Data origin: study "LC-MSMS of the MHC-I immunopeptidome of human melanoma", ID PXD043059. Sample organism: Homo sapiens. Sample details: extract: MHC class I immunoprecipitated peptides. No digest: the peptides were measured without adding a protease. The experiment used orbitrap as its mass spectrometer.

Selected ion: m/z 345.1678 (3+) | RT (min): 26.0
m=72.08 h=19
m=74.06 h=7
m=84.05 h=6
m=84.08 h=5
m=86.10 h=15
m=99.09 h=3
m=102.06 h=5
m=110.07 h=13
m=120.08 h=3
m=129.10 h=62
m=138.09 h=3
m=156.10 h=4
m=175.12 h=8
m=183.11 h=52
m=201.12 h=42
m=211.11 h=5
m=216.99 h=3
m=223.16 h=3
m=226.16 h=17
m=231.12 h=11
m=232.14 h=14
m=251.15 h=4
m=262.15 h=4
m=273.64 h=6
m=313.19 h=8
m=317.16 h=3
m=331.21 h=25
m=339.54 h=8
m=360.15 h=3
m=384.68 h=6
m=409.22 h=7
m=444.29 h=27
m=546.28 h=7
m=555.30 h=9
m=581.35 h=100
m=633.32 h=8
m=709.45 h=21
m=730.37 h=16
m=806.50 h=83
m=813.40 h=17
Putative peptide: GVM[Oxidation]PSHFSR
P(correct): 99%
Calculated mass: 1032.4811 Da; Explained intensity: 24%; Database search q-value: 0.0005; Taxon: Homo sapiens; Neutral mass: 1032.482 Da; Order not shown by the fragments: G1-M3
Ions assigned: 72.08: imm V, 110.07: imm H, 120.08: imm F, 129.10: a2, 175.12: y1, 262.15: y2, 273.64: y4++, 317.16: y5++, 409.22: y3, 546.28: y4, 633.32: y5, 730.37: y6
Probably mixed in: EVPKHLVGR, 3+, precursor 345.54. Ions: 232.14: y2, 331.21: y3, 444.29: y4, 581.35: y5, 709.45: y6, 806.50: y7